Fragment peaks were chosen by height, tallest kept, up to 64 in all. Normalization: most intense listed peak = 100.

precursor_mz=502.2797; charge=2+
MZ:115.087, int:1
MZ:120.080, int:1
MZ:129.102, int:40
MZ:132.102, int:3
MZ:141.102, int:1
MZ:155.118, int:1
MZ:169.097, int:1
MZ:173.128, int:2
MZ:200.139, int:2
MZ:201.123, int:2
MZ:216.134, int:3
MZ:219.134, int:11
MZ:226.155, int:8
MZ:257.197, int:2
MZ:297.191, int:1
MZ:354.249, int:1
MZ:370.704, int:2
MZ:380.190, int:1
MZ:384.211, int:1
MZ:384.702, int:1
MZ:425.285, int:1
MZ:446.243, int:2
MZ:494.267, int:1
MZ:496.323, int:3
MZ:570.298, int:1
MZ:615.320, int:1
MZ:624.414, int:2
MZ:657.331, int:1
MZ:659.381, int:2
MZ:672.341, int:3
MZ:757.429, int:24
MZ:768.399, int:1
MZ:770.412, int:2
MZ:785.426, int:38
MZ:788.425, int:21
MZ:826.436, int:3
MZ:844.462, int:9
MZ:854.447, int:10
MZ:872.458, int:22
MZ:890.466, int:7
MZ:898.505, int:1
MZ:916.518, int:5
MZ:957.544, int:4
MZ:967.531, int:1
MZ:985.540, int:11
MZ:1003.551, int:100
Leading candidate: SKERNGLSL (confident)
Mass error: -1.0 ppm
Share of listed intensity explained: 72%
Backbone bonds with an ion: 7 of 8
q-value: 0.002
Protein match: Histone H1.5 (H1-5, P16401)
Location: 54-62
Order not shown by the fragments: R4-N5
Identified fragments:
m/z 132.102: y1
m/z 219.134: y2
m/z 659.381: y6
m/z 788.425: y7
m/z 916.518: y8
m/z 216.134: b2
m/z 615.320: b5
m/z 672.341: b6
m/z 785.426: b7
m/z 872.458: b8
m/z 201.123: y2-H2O
m/z 770.412: y7-H2O
m/z 898.505: y8-H2O
m/z 768.399: b7-NH3
m/z 384.211: b7-H2O 2+
m/z 384.702: b7-NH3 2+
m/z 854.447: b8-H2O
m/z 757.429: a7
m/z 844.462: a8
m/z 1003.551: precursor

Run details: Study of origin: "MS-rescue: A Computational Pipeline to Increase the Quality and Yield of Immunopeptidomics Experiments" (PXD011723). The origin of the sample is Homo sapiens. Immunopeptidomics of the Jurkat T-cell leukemia line, in which HLA class I peptides were isolated after cell lysis with different detergents at concentrations above or below their critical micelle concentration. The data serve to test a computational pipeline that refines peptide-spectrum assignment using the HLA allele binding specificities of the cell line. The sample: strain: Jurkat; material: cells; health: T-cell acute lymphoblastic leukemia; treatment: lysis with sodium deoxycholate; dose: 0.25% (w/v); extract: HLA class I immunoprecipitation (W6/32); fraction: pooled even fractions. The peptides were not produced by a protease digestion step. Run on Orbitrap Fusion Lumos.